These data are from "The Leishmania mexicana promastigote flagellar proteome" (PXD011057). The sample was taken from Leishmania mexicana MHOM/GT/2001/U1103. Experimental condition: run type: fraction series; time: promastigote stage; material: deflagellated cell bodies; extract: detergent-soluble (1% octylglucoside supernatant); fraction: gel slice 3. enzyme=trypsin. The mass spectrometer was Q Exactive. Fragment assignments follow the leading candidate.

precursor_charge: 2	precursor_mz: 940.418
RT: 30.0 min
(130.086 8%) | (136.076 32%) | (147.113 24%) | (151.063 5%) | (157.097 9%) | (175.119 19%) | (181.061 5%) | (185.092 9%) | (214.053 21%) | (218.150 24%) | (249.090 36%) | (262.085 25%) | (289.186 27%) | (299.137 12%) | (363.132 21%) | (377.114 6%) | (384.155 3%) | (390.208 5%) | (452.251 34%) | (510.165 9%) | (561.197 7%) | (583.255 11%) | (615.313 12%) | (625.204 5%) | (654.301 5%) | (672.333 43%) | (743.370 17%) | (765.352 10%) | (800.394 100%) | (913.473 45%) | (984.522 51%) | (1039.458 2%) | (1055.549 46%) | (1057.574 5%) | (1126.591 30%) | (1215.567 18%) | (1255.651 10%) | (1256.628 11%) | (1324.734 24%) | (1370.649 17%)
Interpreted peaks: 147.113 (y1 +K), 218.150 (y2 +A), 289.186 (y3 +A), 452.251 (y4 +Y), 615.313 (y5 +Y), 672.333 (y6 +G), 743.370 (y7 +A), 800.394 (y8 +G), 913.473 (y9 +I), 984.522 (y10 +A), 1055.549 (y11 +A), 1126.591 (y12 +A), 1255.651 (y13 +E), 1370.649 (y14 +D), 249.090 (b2 +TM[Oxidation]), 363.132 (b3 +N), 510.165 (b4 +M[Oxidation]), 625.204 (b5 +D), 130.086 (y1-NH3), 185.092 (b2-CH4SO), 299.137 (b3-CH4SO), 561.197 (b5-CH4SO), 262.085 (internal M[Oxidation]N), 377.114 (internal NM[Oxidation]D), 384.155 (internal GYY), 136.076 (immonium Y)
Proposed peptide: TM[Oxidation]NM[Oxidation]DEAAAIGAGYYAAK
Match probability: 0.99
Explained intensity: 81%
Bond coverage: 16 of 17
Species: Leishmania mexicana